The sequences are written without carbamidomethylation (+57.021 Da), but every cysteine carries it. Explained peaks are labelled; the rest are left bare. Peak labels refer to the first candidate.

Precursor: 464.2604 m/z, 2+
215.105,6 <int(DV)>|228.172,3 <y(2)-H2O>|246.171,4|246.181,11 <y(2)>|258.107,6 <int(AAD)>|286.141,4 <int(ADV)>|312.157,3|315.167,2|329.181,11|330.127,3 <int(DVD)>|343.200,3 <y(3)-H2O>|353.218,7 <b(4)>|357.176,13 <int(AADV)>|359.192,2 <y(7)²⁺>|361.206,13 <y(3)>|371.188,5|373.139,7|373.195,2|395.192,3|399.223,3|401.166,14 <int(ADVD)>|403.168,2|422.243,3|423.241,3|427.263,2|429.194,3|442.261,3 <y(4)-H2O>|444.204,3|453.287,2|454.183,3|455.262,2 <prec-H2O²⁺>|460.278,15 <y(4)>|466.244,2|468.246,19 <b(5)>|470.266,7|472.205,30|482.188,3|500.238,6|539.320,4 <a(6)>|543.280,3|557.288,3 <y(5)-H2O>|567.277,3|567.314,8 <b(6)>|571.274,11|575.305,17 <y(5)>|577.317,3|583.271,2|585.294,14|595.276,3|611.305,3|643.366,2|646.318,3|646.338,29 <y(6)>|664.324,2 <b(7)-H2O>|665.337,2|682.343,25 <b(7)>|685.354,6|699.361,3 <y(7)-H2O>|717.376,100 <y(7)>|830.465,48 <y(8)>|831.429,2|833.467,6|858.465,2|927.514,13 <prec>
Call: PLAADVDVK (almost certain, 99%)
Precursor error: -1.1 ppm
Intensity explained: 68%
Cleavages seen: 7 of 8
Protein match: ATP-dependent zinc metalloprotease FtsH (ftsH, B8H444)
Measured neutral mass: 926.506 Da
Specificity: one end was not made by the enzyme

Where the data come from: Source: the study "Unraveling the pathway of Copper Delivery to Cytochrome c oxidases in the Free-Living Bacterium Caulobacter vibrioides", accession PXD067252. The sample is from Caulobacter vibrioides NA1000. Recorded for this sample: strain: NA1000; material: whole cells. Proteins were digested with trypsin. MS used: timsTOF Pro.